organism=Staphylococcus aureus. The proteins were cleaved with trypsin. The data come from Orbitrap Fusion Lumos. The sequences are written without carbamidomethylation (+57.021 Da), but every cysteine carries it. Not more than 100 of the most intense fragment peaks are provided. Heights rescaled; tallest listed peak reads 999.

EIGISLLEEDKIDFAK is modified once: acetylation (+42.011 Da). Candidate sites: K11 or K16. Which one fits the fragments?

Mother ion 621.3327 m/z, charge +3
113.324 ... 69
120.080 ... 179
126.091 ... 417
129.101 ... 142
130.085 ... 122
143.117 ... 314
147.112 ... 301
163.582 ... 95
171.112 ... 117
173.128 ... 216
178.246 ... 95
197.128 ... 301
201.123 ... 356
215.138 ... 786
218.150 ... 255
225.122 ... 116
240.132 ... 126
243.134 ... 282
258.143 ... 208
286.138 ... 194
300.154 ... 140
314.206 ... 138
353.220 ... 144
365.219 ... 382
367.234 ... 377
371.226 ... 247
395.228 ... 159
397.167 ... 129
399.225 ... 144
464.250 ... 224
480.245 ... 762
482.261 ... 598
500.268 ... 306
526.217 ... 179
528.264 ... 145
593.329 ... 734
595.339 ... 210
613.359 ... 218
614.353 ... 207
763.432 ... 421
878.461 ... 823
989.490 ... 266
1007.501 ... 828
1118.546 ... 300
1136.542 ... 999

site: K11 | peptide: EIGISLLEEDK(+42.01)IDFAK. y_3 at 365.219, y_4 at 480.245 and y_5 at 593.329 will fit K11 but will not fit K16.

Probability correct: 90%
Peak annotations:
120.08 → imm(F)
126.09 → imm(K(ac)-NH3)
129.10 → y_1-H2O
130.09 → y_1-NH3
143.12 → imm(K(ac))
147.11 → y_1
171.11 → int. IG
201.12 → y_2-NH3
215.14 → a_2
218.15 → y_2
225.12 → b_2-H2O
240.13 → int. GIS-H2O
243.13 → b_2
258.14 → int. GIS
286.14 → int. DK(+42.01)
300.15 → b_3
314.21 → int. ISL
365.22 → y_3
371.23 → int. IGIS
395.23 → b_4-H2O
399.23 → int. DK(+42.01)I
480.25 → y_4
482.26 → b_5-H2O
500.27 → b_5
528.26 → int. EDK(+42.01)I
593.33 → y_5
595.34 → b_6-H2O
613.36 → b_6
763.43 → y_6
878.46 → y_7
989.49 → y_8-H2O
1007.50 → y_8
1118.55 → y_9-H2O
1136.54 → y_9